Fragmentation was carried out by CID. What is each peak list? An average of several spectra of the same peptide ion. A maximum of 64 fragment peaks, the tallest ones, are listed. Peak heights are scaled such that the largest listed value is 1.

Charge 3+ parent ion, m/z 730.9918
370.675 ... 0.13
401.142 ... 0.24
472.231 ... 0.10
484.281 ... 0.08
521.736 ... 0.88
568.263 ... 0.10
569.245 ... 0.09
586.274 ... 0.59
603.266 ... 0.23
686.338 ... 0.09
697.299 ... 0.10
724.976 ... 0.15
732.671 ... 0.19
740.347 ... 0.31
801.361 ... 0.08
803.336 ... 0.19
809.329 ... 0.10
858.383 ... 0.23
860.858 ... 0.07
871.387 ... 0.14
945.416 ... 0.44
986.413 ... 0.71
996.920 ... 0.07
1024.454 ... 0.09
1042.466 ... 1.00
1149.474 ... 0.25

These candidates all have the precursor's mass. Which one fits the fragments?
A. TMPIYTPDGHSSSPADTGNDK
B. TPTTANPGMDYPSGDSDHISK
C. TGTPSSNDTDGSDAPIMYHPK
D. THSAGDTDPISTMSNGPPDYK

TPTTANPGMDYPSGDSDHISK (B). Matching the b and y ions to the spectrum gives 0 for A, 16 for B, 0 for C and 1 for D.

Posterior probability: 85%
Could also be: PTTTANPGMDYPSGDSDHISK [10%]
Fragment assignments (first sequence): 401.142: int PGMD, 472.231: b5, 484.281: y4, 521.736: y10(2+), 568.263: b6-H2O, 569.245: b6-NH3, 586.274: b6, 603.266: y11(2+), 686.338: y6, 697.299: y20(3+), 724.976: precursor-H2O(3+), 740.347: b8, 801.361: y7, 803.336: y15(2+), 858.383: y8, 871.387: b9, 945.416: y9, 986.413: b10, 996.920: y19(2+), 1024.454: y10-H2O, 1042.466: y10, 1149.474: b11